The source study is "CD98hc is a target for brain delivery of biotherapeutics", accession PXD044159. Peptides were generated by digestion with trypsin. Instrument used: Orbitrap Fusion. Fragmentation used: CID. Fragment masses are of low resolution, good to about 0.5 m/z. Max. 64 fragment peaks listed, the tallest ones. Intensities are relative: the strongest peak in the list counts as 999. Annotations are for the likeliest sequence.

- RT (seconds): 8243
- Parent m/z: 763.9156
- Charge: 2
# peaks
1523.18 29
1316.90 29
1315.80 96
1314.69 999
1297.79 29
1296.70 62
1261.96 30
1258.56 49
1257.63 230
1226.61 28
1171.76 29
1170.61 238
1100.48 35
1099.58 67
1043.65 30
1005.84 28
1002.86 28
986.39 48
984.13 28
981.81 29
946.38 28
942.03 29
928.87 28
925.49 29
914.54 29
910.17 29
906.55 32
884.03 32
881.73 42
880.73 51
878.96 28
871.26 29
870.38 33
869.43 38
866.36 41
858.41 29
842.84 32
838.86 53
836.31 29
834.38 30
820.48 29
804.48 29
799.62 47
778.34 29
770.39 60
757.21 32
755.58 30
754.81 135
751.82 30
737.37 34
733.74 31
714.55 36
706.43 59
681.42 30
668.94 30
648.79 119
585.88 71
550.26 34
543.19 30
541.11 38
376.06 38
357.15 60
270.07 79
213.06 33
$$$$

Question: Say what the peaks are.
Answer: y2 213.06; y3 270.07; y4 357.15; y6 541.11; b3 543.19; prec-H2O^2 754.81; b6 770.39; b8 986.39; b9 1099.58; b9 isotope 1100.48; b10 1170.61; b10 isotope 1171.76; y13 1226.61; b11 1257.63; b11 isotope 1258.56; b12-H2O 1296.70; b12-H2O isotope 1297.79; b12 1314.69; b12 isotope 1315.80

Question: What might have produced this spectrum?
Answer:
#1 (tmt)-AELGGISELASGPP - 0.99

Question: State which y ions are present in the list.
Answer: y2, y3, y4, y6 and y13.

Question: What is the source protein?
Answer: Isoform 5 of Solute carrier family 41 member 3 (SLC41A3, Q96GZ6-5), residues 465 to 478; it is shared, with other genes numbering 2.

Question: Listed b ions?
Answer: b3, b6, b8, b9, b10, b11 and b12.